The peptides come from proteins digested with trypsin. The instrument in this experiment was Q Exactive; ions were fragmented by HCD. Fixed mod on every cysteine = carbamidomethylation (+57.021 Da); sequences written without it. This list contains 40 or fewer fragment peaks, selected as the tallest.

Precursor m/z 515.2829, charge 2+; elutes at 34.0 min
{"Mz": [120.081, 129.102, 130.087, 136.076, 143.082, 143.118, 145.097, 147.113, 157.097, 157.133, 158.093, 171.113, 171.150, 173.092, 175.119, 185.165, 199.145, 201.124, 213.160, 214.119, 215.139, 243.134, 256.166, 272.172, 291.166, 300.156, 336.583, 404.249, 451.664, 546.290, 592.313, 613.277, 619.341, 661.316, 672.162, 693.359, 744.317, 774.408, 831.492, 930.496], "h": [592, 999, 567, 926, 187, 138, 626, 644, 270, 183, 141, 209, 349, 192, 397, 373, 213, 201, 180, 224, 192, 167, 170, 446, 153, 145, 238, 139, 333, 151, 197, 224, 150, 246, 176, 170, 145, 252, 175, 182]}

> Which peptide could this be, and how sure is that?
1. VGVIDANVDK 99%

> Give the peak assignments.
129.102 a2 | 130.087 y1-NH3 | 147.113 y1 | 157.097 b2 | 256.166 b3 | 300.156 internal IDA | 546.290 y5 | 661.316 y6 | 774.408 y7 | 930.496 y9